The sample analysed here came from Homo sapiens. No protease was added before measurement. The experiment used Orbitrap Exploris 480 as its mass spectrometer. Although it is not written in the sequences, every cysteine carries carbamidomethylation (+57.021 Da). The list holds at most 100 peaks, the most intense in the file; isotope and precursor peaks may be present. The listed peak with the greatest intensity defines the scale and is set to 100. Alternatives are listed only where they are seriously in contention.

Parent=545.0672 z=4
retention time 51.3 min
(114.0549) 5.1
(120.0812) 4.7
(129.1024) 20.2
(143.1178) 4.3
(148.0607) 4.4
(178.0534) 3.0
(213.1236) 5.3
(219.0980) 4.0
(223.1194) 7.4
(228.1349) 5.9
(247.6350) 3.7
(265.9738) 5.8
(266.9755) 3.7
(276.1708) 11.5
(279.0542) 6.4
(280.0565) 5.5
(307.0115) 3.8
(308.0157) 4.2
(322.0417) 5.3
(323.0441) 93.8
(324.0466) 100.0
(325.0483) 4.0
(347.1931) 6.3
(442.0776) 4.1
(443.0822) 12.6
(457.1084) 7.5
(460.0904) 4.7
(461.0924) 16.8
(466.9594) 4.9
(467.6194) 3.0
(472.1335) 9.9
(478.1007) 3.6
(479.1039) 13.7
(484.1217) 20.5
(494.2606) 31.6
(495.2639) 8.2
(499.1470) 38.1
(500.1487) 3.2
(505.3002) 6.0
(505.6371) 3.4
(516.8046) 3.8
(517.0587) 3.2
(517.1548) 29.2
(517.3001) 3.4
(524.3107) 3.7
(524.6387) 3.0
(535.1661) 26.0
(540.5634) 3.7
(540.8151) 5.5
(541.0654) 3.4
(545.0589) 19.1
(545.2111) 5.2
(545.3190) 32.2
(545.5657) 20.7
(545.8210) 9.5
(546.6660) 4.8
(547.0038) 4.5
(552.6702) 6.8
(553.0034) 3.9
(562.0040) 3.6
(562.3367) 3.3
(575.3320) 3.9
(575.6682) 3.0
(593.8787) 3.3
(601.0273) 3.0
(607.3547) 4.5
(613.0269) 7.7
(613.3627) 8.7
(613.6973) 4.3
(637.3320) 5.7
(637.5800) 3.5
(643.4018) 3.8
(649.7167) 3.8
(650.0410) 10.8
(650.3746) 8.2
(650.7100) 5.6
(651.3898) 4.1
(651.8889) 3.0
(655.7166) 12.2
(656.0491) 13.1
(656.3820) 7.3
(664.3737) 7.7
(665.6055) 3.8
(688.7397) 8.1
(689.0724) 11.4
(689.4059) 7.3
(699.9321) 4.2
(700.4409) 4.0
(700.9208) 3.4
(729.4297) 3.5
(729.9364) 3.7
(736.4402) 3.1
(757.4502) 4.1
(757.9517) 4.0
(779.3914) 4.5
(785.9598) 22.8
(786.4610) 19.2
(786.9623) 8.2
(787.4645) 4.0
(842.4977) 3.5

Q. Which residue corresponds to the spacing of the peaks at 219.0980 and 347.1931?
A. The separation is 128.0951, consistent with lysine (K) at residue mass 128.0950.

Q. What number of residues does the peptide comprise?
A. 19 amino acid residues.

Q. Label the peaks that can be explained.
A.
* 494.26 = y4
* 785.96 = b14++
* 786.46 = b14++ isotope
* 656.05 = y17+++ isotope
* 655.72 = y17+++
* 689.07 = y18+++ isotope
* 613.36 = y16+++ isotope
* 495.26 = y4 isotope
* 786.96 = b14++ 2nd isotope
* 688.74 = y18+++
* 664.37 = y6
* 613.03 = y16+++
* 656.38 = y17+++ 2nd isotope
* 689.41 = y18+++ 2nd isotope
* 347.19 = y3
* 505.30 = b13+++
* 540.82 = parent-NH3++++
* 213.12 = b2
* 114.05 = b1
* 466.96 = b12+++
* 120.08 = immonium F
* 779.39 = y7
* 607.35 = y5
* 148.06 = y1
* 613.70 = y16+++ 2nd isotope
* 699.93 = b12++
* 757.45 = b13++
* 651.39 = b6-H2O
* 787.46 = b14++ 3rd isotope
* 757.95 = b13++ isotope
* 219.10 = y2
* 575.33 = y15+++
* 516.80 = y18++++
* 247.64 = y4++
* 540.56 = parent-H2O++++
* 524.31 = b14+++
* 562.00 = b15+++
* 842.50 = b15++
* 541.07 = parent-NH3++++ isotope
* 505.64 = b13+++ isotope
* 562.34 = b15+++ isotope
* 517.06 = y18++++ isotope
* 575.67 = y15+++ isotope

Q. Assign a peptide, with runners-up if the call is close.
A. [Acetyl]-AVQISKKRKFVADGIFKAE
Probability: 0.99